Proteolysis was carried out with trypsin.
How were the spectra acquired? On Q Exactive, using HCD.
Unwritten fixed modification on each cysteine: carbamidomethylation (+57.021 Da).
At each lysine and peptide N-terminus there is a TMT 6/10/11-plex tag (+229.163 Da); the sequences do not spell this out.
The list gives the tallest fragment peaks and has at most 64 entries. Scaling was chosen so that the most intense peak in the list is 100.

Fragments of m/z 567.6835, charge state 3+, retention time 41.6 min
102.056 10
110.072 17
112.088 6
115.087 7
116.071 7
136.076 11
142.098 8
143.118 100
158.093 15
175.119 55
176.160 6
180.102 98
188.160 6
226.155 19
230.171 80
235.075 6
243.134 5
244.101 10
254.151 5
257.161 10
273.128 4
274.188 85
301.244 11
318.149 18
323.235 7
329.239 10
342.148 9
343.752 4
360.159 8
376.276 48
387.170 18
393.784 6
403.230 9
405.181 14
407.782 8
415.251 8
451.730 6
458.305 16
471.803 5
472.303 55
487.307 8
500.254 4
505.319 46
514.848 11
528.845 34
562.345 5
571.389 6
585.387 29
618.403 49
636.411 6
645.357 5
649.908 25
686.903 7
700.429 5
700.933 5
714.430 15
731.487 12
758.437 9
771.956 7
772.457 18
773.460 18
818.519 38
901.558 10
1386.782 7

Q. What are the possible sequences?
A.
* VKQELLEEVR | 0.99

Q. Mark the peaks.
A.
y1+ 175.119
y2+ 274.188
y3+ 403.230
y5+ 645.357
y6+ 758.437
y9++ 686.903
b1+ 329.239
b2++ 343.752
b3++ 407.782
b4++ 472.303
b5++ 528.845
b6++ 585.387
b7++ 649.908
b8++ 714.430
y1-NH3+ 158.093
y2-NH3+ 257.161
a1+ 301.244
E immonium 102.056
R-NH3 immonium 112.088
intact tag 230.171